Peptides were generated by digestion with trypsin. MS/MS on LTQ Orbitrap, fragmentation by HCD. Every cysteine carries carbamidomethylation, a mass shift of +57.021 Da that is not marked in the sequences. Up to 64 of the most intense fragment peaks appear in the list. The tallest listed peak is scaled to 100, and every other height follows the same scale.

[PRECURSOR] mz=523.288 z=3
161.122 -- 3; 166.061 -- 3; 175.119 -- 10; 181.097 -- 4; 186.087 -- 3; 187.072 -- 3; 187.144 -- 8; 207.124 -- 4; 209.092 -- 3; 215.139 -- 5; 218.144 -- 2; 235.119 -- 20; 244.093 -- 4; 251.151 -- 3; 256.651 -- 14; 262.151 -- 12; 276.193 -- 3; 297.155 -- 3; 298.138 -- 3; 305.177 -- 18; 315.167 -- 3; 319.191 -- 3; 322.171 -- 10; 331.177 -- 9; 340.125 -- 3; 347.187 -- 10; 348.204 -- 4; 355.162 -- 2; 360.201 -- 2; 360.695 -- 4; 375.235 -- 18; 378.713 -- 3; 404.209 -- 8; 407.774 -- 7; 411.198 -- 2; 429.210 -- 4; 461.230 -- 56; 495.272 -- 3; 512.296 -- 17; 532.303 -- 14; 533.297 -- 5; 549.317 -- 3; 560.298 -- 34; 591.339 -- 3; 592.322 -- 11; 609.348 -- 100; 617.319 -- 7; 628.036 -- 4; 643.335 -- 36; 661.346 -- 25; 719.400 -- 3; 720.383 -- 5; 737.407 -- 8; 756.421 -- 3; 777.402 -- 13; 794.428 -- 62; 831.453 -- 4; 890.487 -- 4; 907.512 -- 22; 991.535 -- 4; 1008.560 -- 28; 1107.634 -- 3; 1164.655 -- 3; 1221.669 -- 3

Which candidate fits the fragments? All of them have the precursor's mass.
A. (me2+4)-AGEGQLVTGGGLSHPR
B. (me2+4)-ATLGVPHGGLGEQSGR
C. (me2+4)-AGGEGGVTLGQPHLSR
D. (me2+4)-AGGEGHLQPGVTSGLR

C - (me2+4)-AGGEGGVTLGQPHLSR. Matched b and y ion counts: 6 for A, 1 for B, 22 for C and 8 for D.

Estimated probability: 90%
Interpreted peaks:
b2: 161.122
y1: 175.119
internal-GQ: 186.087
internal-GE: 187.072
internal-TL-CO: 187.144
internal-PH-CO: 207.124
internal-TL: 215.139
b3: 218.144
internal-PH: 235.119
internal-GGE: 244.093
internal-HL: 251.151
y4++: 256.651
y2: 262.151
y5++: 305.177
internal-GGVT: 315.167
a4: 319.191
b4: 347.187
internal-PHL: 348.204
y6-H2O++: 360.201
y6-NH3++: 360.695
y3: 375.235
b5: 404.209
b6: 461.230
y4-NH3: 495.272
y4: 512.296
a7: 532.303
b7: 560.298
y5-H2O: 591.339
y5-NH3: 592.322
y5: 609.348
b8-H2O: 643.335
b8: 661.346
y6-H2O: 719.400
y6-NH3: 720.383
y6: 737.407
b9-H2O: 756.421
y7-NH3: 777.402
y7: 794.428
b10: 831.453
y8-NH3: 890.487
y8: 907.512
y9-NH3: 991.535
y9: 1008.560
y10: 1107.634
y11: 1164.655
y12: 1221.669